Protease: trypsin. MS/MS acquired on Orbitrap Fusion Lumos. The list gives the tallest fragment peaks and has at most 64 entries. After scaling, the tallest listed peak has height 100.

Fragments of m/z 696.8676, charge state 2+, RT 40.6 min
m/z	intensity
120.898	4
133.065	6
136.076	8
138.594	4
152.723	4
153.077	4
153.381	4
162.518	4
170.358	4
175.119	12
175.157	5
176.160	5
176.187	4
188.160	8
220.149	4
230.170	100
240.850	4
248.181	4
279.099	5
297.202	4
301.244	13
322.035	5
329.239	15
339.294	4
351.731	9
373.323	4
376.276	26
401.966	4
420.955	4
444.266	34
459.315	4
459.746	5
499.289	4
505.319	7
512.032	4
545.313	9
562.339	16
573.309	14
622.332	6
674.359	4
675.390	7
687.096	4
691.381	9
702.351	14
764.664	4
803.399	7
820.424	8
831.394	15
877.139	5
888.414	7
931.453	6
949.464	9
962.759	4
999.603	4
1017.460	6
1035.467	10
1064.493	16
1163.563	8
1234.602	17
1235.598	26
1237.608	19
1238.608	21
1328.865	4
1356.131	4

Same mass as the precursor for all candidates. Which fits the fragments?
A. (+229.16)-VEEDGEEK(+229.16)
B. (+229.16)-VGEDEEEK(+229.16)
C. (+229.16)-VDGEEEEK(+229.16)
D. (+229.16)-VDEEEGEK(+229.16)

Candidate D. b and y ion matches: 8 for A, 6 for B, 8 for C and 14 for D.

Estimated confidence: almost certain
Annotation:
376.276: y1
505.319: y2
562.339: y3
691.381: y4
820.424: y5
949.464: y6
1064.493: y7
329.239: b1
444.266: b2
573.309: b3
702.351: b4
831.394: b5
888.414: b6
1017.460: b7
674.359: y4-NH3
803.399: y5-NH3
931.453: y6-H2O
301.244: a1
545.313: a3
230.170: tag ion